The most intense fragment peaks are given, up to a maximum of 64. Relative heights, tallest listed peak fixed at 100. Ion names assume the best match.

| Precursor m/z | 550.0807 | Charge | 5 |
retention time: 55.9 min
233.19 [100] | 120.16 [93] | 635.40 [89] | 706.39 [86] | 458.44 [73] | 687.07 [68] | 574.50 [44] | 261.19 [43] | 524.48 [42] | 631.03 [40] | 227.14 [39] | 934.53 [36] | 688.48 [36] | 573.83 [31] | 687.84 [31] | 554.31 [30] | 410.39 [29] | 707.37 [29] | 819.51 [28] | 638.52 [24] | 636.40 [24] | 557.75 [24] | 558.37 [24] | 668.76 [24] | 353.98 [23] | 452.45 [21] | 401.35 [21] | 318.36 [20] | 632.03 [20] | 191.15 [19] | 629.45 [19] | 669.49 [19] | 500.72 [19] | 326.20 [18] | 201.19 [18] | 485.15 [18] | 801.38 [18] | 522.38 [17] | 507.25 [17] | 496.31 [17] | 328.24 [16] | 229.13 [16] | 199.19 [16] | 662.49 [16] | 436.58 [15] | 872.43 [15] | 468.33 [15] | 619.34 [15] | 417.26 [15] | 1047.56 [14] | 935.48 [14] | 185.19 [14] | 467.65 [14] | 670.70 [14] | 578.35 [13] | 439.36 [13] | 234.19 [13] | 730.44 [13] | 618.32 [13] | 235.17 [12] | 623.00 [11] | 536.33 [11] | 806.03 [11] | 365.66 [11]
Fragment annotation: 417.26 = y3 +NRK, 635.40 = y5 +SM, 318.36 = y5^2+, 706.39 = y6 +A, 353.98 = y6^2+, 819.51 = y7 +I, 410.39 = y7^2+, 934.53 = y8 +D, 1047.56 = y9 +L, 524.48 = y9^2+, 573.83 = y10^2+ +V, 638.52 = y11^2+ +E, 687.07 = y12^2+ +P, 458.44 = y12^3+, 806.03 = y22^3+, 261.19 = b2 +IF, 619.34 = b6, 631.03 = b12^2+, 618.32 = y5-NH3, 233.19 = a2, 120.16 = imm F, 636.40 = y5 isotope, 707.37 = y6 isotope, 935.48 = y8 isotope
Sequences that fit:
#1 IFAGTEHPHAAQNPEVLDIASMNRK - 0.99
Modifications: none
Calculated mass: 2745.3657 Da
Mass error: +0.5 ppm
Cleavages seen: 13 of 24
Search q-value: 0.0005
Measured neutral mass: 2745.367 Da
Order not fixed by the main ion series: I1-F2, G4-E6, H7-Q12, S21-M22, N23-K25

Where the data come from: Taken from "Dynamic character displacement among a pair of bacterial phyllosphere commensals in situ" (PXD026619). The study's record names Rhizobium sp. Leaf68 and Sphingomonas sp. Leaf257. The protease used was trypsin. Fragment spectra were generated by HCD and measured on Orbitrap Fusion. Expect fragment mass errors of up to 0.5 m/z.